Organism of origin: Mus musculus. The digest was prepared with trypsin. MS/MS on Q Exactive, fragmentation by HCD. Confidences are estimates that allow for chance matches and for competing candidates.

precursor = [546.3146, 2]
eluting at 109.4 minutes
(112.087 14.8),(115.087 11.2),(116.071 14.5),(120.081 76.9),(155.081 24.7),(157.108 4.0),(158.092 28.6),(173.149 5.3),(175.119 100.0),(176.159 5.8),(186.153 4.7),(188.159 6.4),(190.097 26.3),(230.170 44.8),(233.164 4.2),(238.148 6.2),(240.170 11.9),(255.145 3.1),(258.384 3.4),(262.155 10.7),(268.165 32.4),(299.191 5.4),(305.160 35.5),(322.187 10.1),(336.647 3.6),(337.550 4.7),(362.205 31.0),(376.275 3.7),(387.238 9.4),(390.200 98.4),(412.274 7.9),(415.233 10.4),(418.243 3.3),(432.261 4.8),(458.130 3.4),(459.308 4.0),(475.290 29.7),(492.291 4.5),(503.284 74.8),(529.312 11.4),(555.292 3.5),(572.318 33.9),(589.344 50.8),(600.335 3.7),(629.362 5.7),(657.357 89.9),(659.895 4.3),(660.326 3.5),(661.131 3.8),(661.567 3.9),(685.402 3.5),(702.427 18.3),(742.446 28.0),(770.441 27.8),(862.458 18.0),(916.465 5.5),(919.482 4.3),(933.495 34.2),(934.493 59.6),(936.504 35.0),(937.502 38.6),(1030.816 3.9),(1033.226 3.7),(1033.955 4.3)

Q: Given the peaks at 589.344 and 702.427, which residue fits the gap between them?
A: The separation is 113.083, consistent with leucine or isoleucine (L/I) at residue mass 113.084.

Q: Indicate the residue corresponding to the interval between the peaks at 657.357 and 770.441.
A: Delta = 113.084; match: leucine or isoleucine (L/I) (residue mass 113.084).

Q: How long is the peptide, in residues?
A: The peptide is 7 residues long.

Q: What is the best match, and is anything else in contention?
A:
1. [TMT6plex]-C[Carbamidomethyl]IPGIFR | 99%

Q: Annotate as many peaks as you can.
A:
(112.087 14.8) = immonium R-NH3,(115.087 11.2) = ?,(116.071 14.5) = ?,(120.081 76.9) = immonium F,(155.081 24.7) = PG internal,(157.108 4.0) = y1-H2O+,(158.092 28.6) = y1-NH3+,(173.149 5.3) = ?,(175.119 100.0) = y1+,(176.159 5.8) = ?,(186.153 4.7) = ?,(188.159 6.4) = ?,(190.097 26.3) = ?,(230.170 44.8) = tag ion,(233.164 4.2) = ?,(238.148 6.2) = ?,(240.170 11.9) = ?,(255.145 3.1) = ?,(258.384 3.4) = ?,(262.155 10.7) = ?,(268.165 32.4) = IPG internal,(299.191 5.4) = ?,(305.160 35.5) = y2-NH3+,(322.187 10.1) = y2+,(336.647 3.6) = ?,(337.550 4.7) = ?,(362.205 31.0) = a1+,(376.275 3.7) = ?,(387.238 9.4) = ?,(390.200 98.4) = b1+,(412.274 7.9) = ?,(415.233 10.4) = PGIF internal,(418.243 3.3) = y3-NH3+,(432.261 4.8) = ?,(458.130 3.4) = ?,(459.308 4.0) = ?,(475.290 29.7) = a2+,(492.291 4.5) = y4+,(503.284 74.8) = b2+,(529.312 11.4) = ?,(555.292 3.5) = ?,(572.318 33.9) = y5-NH3+,(589.344 50.8) = y5+,(600.335 3.7) = b3+,(629.362 5.7) = a4+,(657.357 89.9) = b4+,(659.895 4.3) = ?,(660.326 3.5) = ?,(661.131 3.8) = ?,(661.567 3.9) = ?,(685.402 3.5) = y6-NH3+,(702.427 18.3) = y6+,(742.446 28.0) = a5+,(770.441 27.8) = b5+,(862.458 18.0) = ?,(916.465 5.5) = ?,(919.482 4.3) = ?,(933.495 34.2) = ?,(934.493 59.6) = ?,(936.504 35.0) = ?,(937.502 38.6) = ?,(1030.816 3.9) = ?,(1033.226 3.7) = ?,(1033.955 4.3) = ?

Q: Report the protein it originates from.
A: Prolow-density lipoprotein receptor-related protein 1 (Lrp1, Q91ZX7), residues 3427 to 3433.

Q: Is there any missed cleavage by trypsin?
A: No.